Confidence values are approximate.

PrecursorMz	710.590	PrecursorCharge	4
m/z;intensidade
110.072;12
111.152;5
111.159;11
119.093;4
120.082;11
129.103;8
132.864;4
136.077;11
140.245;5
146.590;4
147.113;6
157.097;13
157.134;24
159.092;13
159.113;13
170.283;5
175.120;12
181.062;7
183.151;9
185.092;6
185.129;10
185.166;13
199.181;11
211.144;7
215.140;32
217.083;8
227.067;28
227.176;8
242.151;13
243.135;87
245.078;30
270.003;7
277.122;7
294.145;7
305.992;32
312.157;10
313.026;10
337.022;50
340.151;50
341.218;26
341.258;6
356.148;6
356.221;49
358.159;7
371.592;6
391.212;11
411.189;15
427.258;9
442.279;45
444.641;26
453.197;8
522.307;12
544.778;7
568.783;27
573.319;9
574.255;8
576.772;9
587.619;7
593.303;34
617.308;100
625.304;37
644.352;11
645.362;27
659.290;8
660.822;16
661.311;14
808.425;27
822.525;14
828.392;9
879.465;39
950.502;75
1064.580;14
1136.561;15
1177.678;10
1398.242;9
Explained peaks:
- imm H, 110.072
- imm Y, 136.077
- y1, 175.120
- a2, 217.083
- b2-H2O, 227.067
- b2, 245.078
- b3-H2O, 340.151
- internal-PEE, 356.148
- b3, 358.159
- y7++, 391.212
- b4-H2O, 411.189
- y4, 442.279
- internal-PPEE, 453.197
- y10++, 568.783
- y5, 573.319
- b5-H2O, 574.255
- y11++, 617.308
- y6, 644.352
- y12++, 660.822
- y10, 1136.561
Likeliest peptide: EDLAYMNHIM(+15.99)VSVSPPEEHAMPIGR [60%]; EDLAYM(+15.99)NHIMVSVSPPEEHAMPIGR [30%]
Protein: Transcription factor ETV6 (ETV6, P41212)

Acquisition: The sample under study is from Homo sapiens. The protease here was trypsin. The data were collected using HCD fragmentation.